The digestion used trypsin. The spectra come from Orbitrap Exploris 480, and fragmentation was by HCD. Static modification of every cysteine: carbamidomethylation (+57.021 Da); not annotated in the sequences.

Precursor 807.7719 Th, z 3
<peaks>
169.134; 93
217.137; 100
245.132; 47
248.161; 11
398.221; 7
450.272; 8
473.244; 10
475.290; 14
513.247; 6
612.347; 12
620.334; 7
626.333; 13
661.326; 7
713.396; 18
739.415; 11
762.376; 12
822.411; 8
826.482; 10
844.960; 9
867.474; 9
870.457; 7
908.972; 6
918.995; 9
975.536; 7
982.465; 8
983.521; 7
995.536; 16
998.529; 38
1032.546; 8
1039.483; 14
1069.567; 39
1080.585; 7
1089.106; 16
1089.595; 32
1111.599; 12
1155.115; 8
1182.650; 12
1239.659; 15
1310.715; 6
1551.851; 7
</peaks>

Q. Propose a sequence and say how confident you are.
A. LMLDIFHLQQIAGDITHNITK, almost certain, 99%

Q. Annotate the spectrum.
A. 217.137 (a2); 245.132 (b2); 248.161 (y2); 398.221 (int IFH); 473.244 (b4); 475.290 (y4); 513.247 (int DIFH); 612.347 (y5); 620.334 (b10^2); 713.396 (y6); 826.482 (y7); 844.960 (y15^2); 870.457 (b7); 998.529 (y9); 1032.546 (y18^2); 1069.567 (y10); 1080.585 (y19-NH3^2); 1111.599 (b9); 1182.650 (y11); 1239.659 (b10); 1310.715 (y12); 1551.851 (y14)